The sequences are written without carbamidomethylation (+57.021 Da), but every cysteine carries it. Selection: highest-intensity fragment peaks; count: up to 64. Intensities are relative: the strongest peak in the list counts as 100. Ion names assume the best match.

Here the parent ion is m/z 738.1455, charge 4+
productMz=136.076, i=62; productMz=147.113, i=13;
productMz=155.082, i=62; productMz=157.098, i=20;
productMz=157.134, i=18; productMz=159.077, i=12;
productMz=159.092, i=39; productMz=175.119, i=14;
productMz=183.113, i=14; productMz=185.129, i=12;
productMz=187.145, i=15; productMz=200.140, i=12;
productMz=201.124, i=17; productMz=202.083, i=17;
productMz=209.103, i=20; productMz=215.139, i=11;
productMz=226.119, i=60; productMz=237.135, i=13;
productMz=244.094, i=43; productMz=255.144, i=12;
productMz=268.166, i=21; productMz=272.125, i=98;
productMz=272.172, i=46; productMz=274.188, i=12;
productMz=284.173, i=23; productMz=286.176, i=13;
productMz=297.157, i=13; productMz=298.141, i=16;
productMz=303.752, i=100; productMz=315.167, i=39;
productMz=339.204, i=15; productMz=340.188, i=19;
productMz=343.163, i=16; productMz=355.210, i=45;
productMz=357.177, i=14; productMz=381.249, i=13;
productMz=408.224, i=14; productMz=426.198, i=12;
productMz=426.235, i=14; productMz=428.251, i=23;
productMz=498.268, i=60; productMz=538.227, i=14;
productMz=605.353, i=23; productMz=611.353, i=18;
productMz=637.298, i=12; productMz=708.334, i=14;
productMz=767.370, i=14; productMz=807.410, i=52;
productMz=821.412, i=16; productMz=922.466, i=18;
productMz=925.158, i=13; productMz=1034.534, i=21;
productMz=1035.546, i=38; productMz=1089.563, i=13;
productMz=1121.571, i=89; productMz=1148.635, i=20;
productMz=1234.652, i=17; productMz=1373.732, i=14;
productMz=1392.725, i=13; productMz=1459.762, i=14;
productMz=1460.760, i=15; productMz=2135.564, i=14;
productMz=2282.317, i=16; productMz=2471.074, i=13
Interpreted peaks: y1 = 147.11 | y2 = 284.17 | y3 = 355.21 | y5 = 605.35 | y7 = 807.41 | y9 = 1034.53 | y10 = 1121.57 | y11 = 1234.65 | y14 = 1459.76 | b2 = 157.10 | b3 = 272.13 | b4 = 343.16 | a4 = 315.17 | internal PGA = 226.12 | internal GDA = 244.09 | internal LPG = 268.17 | internal ALT = 286.18 | internal LPGA = 339.20 | internal GDAL = 357.18 | internal PGALS = 426.24 | internal LSNL = 428.25 | y14 13C = 1460.76
Call: VGDALTLAVGHLDDLPGALSNLSDLHAHK 0.90
PTMs: none
Formula: C129H209N37O42
Calculated monoisotopic mass: 2948.5356 Da
Cleavages seen: 12 of 28
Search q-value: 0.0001
Measured neutral mass: 2948.553 Da
Residues whose order the peaks leave open: V1-G2, L5-L15, P16-A18, N21-L22, S23-D24, L25-H26

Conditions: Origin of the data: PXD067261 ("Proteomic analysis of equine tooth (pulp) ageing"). organism=Equus caballus. Sample details: material: dental pulp of cheek tooth; extract: guanidine hydrochloride extract. The proteins underwent trypsin digestion. Instrument for these spectra: Q Exactive HF.